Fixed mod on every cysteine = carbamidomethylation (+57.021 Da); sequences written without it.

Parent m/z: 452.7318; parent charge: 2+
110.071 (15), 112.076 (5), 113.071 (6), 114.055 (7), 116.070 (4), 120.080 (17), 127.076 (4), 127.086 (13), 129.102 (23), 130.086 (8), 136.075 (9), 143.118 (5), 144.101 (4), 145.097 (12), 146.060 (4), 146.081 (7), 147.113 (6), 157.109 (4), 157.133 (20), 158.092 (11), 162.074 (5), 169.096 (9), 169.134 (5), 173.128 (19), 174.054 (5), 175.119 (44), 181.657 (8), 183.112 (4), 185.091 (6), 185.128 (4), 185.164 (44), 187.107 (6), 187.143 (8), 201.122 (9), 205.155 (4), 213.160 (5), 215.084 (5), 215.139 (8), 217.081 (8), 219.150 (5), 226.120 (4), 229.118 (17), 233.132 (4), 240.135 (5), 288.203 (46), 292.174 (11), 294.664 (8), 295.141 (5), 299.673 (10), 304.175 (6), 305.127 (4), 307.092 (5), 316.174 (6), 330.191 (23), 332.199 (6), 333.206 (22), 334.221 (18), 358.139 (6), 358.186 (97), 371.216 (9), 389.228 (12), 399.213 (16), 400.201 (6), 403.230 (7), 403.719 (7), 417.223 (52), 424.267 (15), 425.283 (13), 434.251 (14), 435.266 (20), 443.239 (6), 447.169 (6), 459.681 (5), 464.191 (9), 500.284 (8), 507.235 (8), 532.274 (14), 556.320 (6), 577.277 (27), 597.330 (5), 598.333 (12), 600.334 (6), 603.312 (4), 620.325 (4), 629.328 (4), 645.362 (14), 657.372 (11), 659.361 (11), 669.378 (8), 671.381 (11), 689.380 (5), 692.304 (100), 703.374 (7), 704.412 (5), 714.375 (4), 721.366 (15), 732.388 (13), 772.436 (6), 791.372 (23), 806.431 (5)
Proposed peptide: LVDLCER (confidence 98%)
Mods: only the fixed ones
Chemical formula: C37H65N11O13S
Share of listed intensity explained: 22%
Bonds covered: 5 of 6
Source protein: Probable transcriptional regulatory protein (Rv1773c, O06806)
Protein's organism: Mycobacterium tuberculosis
Neutral mass: 903.449 Da
Peak identities: 692.304 [y5+] | 185.164 [a2+] | 175.119 [y1+] | 577.277 [y4+] | 791.372 [y6+] | 158.092 [y1-NH3+] | 464.191 [y3+] | 447.169 [y3-NH3+] | 213.160 [b2+] | 157.109 [y1-H2O+]

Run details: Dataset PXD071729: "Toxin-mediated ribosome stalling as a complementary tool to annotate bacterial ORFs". The sample derives from Mycobacterium tuberculosis H37Rv. Cleaved with trypsin. Mass spectrometer used: Orbitrap Eclipse.